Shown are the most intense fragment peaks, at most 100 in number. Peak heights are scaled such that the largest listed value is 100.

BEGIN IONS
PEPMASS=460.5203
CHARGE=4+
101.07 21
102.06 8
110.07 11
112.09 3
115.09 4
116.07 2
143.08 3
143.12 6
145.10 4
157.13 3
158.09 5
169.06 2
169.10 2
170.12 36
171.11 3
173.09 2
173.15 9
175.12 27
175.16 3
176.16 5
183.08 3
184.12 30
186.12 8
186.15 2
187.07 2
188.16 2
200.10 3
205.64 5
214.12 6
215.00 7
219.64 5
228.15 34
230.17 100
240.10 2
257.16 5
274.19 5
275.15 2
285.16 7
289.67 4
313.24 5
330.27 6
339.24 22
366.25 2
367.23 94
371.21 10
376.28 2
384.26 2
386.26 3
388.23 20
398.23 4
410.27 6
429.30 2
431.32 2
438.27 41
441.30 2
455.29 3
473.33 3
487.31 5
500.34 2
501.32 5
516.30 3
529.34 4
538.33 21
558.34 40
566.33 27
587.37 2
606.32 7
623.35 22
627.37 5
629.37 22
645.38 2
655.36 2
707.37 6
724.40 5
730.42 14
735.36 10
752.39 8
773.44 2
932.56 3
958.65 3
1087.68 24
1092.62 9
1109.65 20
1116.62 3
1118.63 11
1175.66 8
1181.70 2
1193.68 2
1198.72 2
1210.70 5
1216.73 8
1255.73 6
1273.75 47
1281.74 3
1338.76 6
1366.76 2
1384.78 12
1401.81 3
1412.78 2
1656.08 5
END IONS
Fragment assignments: y1 +R 175.12 | y2 +V 274.19 | y3 +N 388.23 | y4 +I 501.32 | y5 +G 558.34 | y6 +A 629.37 | y7 +T 730.42 | y8 +K[+229.1629] 1087.68 | y9 +E 1216.73 | y10 +G 1273.75 | y11 +Q 1401.81 | b1 +[+229.1629]-H 367.23 | b1^2 184.12 | b2 +A 438.27 | b2^2 219.64 | b3 +Q 566.33 | b4 +G 623.35 | b5 +E 752.39 | b6 +K[+229.1629] 1109.65 | b7 +T 1210.70 | b8 +A 1281.74 | b9 +G 1338.76 | y1-NH3 158.09 | y2-NH3 257.16 | y3-NH3 371.21 | y9-H2O 1198.72 | y10-H2O 1255.73 | y11-NH3 1384.78 | b3-NH3^2 275.15 | b4-NH3 606.32 | b5-NH3 735.36 | b6-NH3 1092.62 | b7-NH3 1193.68 | a1 339.24 | a2 410.27 | a3 538.33 | a5 724.40 | GI-CO internal 143.12 | TA-CO internal 145.10 | GE-H2O internal 169.06 | GI internal 171.11 | TA internal 173.09 | NV-CO internal 186.12 | GE internal 187.07 | AQ internal 200.10 | NV internal 214.12 | GIN internal 285.16 | EK[+229.1629] internal 487.31 | K[+229.1629]TAG internal 587.37 | GEK[+229.1629]T internal 645.38 | Q immonium 101.07 | E immonium 102.06 | H immonium 110.07 | R-NH3 immonium 112.09 | tag ion 230.17
Plausible peptides:
1. [+229.1629]-HAQGEK[+229.1629]TAGINVR	99%
Modified residues: a TMT 6/10/11-plex tag on the N-terminus and a TMT 6/10/11-plex tag on K6 | Precursor error: -0.4 ppm | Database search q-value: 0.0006 | Organism: Homo sapiens | Order not fixed by the main ion series: none

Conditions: Species: Homo sapiens. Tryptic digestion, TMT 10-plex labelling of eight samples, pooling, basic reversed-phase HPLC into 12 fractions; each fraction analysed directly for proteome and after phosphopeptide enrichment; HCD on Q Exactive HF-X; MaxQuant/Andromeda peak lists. The sample: strain: iPSC line with NKX2-1 GFP and SFTPC tdTomato reporters; material: iPSC-derived alveolar epithelial type 2 cells; genotype: doxycycline-inducible KRAS G12D in AAVS1; extract: whole proteome; tmt mix: doxycycline vs vehicle. Digestion: trypsin. Data acquired on Q Exactive HF-X. Peaks come from MaxQuant's processed lists, in which most multiply charged fragments are given as 1+.